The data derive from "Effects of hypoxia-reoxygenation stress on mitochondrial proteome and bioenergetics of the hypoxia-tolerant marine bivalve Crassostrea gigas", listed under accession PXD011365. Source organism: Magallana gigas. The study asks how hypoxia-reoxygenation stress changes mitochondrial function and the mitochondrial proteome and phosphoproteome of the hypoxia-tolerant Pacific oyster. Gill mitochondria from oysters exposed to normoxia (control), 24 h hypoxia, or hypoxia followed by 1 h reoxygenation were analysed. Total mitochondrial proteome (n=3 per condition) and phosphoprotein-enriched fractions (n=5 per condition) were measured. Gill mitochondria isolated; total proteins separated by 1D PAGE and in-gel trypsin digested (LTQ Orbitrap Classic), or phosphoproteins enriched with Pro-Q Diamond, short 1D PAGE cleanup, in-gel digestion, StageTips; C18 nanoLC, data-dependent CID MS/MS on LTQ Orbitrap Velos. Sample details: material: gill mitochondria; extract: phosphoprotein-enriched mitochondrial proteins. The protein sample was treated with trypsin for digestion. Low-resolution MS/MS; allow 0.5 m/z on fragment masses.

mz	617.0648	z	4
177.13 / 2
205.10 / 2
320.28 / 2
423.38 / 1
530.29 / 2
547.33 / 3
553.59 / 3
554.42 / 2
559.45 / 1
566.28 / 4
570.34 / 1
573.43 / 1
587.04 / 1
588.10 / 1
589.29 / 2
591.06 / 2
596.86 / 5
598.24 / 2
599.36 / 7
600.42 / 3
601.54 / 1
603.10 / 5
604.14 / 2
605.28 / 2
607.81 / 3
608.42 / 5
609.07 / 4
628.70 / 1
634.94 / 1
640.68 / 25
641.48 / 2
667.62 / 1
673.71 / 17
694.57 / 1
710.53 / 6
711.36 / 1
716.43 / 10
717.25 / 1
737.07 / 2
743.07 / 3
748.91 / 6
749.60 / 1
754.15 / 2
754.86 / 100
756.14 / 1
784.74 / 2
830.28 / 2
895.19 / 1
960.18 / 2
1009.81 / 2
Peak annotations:
547.33: b5
596.86: y16(3+)
640.68: y17(3+)
673.71: y18(3+)
716.43: y19(3+)
754.86: y20(3+)
830.28: y15(2+)
960.18: y17(2+)
1009.81: y18(2+)
Shortlist: {"GFDQVMESVDAIKDHVYALISK": "90%"}
PTMs: none | Calculated mass: 2464.2308 Da | Share of listed intensity explained: 64% | Cleavages seen: 6 of 21 | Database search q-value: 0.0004 | Precursor neutral mass: 2464.230 Da | Order not shown by the fragments: G1-F2, S8-K22